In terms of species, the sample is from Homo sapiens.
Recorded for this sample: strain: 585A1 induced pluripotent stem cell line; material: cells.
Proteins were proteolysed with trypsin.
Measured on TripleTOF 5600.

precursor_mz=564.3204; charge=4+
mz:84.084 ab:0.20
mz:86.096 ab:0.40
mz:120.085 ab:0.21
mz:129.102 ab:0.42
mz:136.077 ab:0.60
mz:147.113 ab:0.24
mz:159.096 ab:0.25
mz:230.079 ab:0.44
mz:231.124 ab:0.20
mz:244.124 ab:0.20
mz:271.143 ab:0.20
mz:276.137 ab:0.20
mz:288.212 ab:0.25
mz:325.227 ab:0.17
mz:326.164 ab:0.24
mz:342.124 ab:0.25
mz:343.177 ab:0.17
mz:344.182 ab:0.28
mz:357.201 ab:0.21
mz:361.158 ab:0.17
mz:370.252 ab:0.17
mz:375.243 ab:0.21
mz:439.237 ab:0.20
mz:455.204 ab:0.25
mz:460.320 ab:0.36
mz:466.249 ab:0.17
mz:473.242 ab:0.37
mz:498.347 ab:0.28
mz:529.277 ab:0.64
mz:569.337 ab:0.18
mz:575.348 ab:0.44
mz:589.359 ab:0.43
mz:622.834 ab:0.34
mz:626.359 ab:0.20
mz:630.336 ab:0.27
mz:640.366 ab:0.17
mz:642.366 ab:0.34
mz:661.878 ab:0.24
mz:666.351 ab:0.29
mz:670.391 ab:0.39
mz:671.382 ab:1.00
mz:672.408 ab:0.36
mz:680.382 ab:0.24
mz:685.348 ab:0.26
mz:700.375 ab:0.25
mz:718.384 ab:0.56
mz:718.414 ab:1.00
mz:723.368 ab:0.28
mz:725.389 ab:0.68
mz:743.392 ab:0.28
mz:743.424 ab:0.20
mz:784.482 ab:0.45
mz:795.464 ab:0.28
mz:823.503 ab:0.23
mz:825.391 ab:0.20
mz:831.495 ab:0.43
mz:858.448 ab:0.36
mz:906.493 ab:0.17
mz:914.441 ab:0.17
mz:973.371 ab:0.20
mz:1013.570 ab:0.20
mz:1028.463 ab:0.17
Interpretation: KLQKPVEIAEDATLEETLVK (prob. 99%)
Chemical formula: C100H172N24O34
Error: +2.5 ppm
Protein's organism: Homo sapiens
Fragment ions:
86.096  immonium L/I
147.113  y1
370.252  b3
460.320  y4
498.347  b4
589.359  y5
626.359  b11 2+
661.878  b12 2+
700.375  y6-H2O
718.414  y6
823.503  b7
831.495  y7